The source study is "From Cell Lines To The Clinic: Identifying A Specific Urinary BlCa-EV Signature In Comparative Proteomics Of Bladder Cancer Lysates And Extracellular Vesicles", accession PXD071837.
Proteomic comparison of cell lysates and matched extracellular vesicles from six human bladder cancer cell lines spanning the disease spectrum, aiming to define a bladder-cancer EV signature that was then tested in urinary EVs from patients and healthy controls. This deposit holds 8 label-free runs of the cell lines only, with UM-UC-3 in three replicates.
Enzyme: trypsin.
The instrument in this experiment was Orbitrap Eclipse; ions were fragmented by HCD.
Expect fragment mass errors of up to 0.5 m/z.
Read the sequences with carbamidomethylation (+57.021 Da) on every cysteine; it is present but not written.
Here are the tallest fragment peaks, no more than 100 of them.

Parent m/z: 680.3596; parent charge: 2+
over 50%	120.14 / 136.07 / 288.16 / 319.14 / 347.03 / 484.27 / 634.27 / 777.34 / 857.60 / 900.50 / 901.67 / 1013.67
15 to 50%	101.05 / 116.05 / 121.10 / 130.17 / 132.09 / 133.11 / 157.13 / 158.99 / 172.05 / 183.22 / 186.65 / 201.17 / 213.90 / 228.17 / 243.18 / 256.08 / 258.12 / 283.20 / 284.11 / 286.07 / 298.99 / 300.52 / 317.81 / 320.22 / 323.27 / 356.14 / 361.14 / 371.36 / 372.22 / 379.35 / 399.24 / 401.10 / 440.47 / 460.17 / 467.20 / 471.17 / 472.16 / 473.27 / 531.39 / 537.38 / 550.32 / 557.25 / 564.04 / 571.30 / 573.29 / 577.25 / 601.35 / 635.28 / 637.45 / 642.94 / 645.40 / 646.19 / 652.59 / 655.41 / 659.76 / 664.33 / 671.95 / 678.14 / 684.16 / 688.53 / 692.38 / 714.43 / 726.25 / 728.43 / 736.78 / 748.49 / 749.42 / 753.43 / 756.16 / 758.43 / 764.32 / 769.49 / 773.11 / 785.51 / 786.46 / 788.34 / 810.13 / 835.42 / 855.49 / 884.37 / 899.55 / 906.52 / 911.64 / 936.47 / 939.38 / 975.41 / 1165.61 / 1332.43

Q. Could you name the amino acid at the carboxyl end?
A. R, that is, arginine.

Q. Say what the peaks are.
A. y_2 at 288.16; y_4 at 472.16; y_5 at 601.35; y_6 at 714.43; y_7 at 785.51; y_8 at 900.50; y_9 at 1013.67; b_2 at 347.03; b_3 at 460.17; y_1-H2O at 157.13; b_4-H2O at 557.25; a_2 at 319.14; W immonium at 158.99; y_8 13C at 901.67

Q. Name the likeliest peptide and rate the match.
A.
* CWLDALELALR (99%)

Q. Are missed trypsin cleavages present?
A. Zero.

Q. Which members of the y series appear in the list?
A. y2, y4, y5, y6, y7, y8 and y9.

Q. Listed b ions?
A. b2 and b3.